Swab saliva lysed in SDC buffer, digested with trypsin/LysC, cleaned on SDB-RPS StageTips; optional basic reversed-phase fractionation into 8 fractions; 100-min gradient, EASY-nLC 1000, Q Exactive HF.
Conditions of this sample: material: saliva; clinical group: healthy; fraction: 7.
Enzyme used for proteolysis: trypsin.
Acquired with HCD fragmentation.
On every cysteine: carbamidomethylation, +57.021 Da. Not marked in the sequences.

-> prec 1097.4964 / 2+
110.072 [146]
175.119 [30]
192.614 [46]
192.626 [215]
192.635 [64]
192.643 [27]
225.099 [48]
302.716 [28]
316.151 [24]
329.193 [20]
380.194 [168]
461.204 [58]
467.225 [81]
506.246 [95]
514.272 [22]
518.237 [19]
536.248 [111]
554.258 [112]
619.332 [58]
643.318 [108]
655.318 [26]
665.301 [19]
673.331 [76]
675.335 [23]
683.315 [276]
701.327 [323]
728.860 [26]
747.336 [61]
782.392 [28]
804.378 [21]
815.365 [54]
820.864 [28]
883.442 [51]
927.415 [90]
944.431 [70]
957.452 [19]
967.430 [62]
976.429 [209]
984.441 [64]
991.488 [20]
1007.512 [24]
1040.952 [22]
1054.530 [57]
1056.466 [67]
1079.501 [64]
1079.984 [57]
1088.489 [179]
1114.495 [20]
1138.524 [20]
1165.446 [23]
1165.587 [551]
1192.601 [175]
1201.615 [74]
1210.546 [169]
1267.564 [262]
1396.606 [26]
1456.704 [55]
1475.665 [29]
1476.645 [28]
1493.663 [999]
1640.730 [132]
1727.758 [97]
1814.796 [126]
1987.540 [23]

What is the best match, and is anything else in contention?
LEHSSFPEGPGPGSGDEANGPR - 0.99

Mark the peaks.
110.072 -> imm(H) | 175.119 -> y(1) | 225.099 -> HS internal | 329.193 -> y(3) | 380.194 -> b(3) | 461.204 -> SFPE internal | 467.225 -> b(4) | 514.272 -> y(5) | 536.248 -> b(5)-H2O | 554.258 -> b(5) | 643.318 -> y(6) | 673.331 -> a(6) | 683.315 -> b(6)-H2O | 701.327 -> b(6) | 747.336 -> y(16)++ | 815.365 -> y(8) | 820.864 -> y(17)++ | 927.415 -> b(8) | 967.430 -> y(20)-H2O++ | 976.429 -> y(20)++ | 984.441 -> b(9) | 1040.952 -> y(21)++ | 1056.466 -> y(11) | 1088.489 -> parent-H2O++ | 1138.524 -> b(11) | 1210.546 -> y(13) | 1267.564 -> y(14) | 1396.606 -> y(15) | 1475.665 -> y(16)-H2O | 1476.645 -> y(16)-NH3 | 1493.663 -> y(16) | 1640.730 -> y(17) | 1727.758 -> y(18) | 1814.796 -> y(19)